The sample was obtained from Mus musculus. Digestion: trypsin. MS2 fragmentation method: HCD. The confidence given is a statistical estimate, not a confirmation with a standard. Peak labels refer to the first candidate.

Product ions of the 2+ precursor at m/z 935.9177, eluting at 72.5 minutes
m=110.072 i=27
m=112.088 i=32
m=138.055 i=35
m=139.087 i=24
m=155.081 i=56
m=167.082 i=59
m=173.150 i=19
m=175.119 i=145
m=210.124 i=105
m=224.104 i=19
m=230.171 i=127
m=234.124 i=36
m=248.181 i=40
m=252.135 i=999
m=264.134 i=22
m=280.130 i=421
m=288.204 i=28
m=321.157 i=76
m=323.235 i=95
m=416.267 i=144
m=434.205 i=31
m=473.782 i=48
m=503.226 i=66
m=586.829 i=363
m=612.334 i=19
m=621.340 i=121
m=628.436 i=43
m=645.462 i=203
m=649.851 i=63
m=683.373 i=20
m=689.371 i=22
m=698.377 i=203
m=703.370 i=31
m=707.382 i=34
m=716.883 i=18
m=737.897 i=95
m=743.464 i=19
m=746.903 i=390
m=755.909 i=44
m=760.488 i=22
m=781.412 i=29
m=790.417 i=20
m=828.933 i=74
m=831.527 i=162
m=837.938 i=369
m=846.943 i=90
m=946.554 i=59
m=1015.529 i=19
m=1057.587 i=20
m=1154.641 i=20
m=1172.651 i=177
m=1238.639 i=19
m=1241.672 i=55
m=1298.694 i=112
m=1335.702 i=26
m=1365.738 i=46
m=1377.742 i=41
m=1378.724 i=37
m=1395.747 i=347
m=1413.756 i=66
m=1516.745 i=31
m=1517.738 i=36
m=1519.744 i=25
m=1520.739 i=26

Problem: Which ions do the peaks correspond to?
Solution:
ion	m/z
y1 +R	175.119
y2 +L	288.204
y3 +K(tmt)	645.462
y4 +D	760.488
y5 +A	831.527
y6 +D	946.554
y8 +PE	1172.651
y8++	586.829
y3-NH3	628.436
y4-NH3	743.464
y7-H2O	1057.587
y8-H2O	1154.641
y9-H3PO4	1241.672
y9-H3PO4++	621.340
y10-H3PO4	1298.694
y10-H3PO4++	649.851
y11-H3PO4	1395.747
y11-H3PO4++	698.377
y12-H3PO4++	746.903
b3-H3PO4	280.130
b5-H3PO4	434.205
internal-PG	155.081
internal-PPG	252.135
imm(R-NH3)	112.088
tag ion	230.171

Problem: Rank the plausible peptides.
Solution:
1) (ac)-AS(ph)PPGS(ph)PEDADK(tmt)LR (prob. 0.99)

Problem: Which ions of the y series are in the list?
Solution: y1, y2, y3, y4, y5, y6 and y8.

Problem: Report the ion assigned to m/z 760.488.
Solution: That's y4 at m/z 760.488, in other words the last 4 residues (DKLR), charge 1+.

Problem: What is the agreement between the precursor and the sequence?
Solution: We calculate m/z 935.9130, so the error is +5.1 ppm.